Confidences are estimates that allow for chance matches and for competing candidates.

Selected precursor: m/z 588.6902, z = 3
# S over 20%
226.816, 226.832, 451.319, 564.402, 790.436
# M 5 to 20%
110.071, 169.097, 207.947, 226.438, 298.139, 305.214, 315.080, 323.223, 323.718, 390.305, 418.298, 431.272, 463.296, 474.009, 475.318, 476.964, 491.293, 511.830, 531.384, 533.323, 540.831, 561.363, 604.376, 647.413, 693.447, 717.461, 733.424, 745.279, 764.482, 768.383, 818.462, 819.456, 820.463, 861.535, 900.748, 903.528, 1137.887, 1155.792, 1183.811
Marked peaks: 451.319 = y1 +K(tmtpro) | 564.402 = y2 +L | 693.447 = y3 +E | 764.482 = y4 +A | 861.535 = y5 +P | 431.272 = y5 2+ | 491.293 = b1 +(tmtpro)-W | 604.376 = b2 +I | 733.424 = b3 +E | 790.436 = b4 +G | 903.528 = b5 +L | 463.296 = a1 | 298.139 = int PAE | 305.214 = cleaved tag
Peptide: (tmtpro)-WIEGLPAELK(tmtpro) - 99%
Formula: C71[13C]14H136N14[15N]4O21
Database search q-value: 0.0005
Neutral mass: 1763.049 Da

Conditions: Enzyme used for proteolysis: trypsin. Instrument | Orbitrap Fusion Lumos.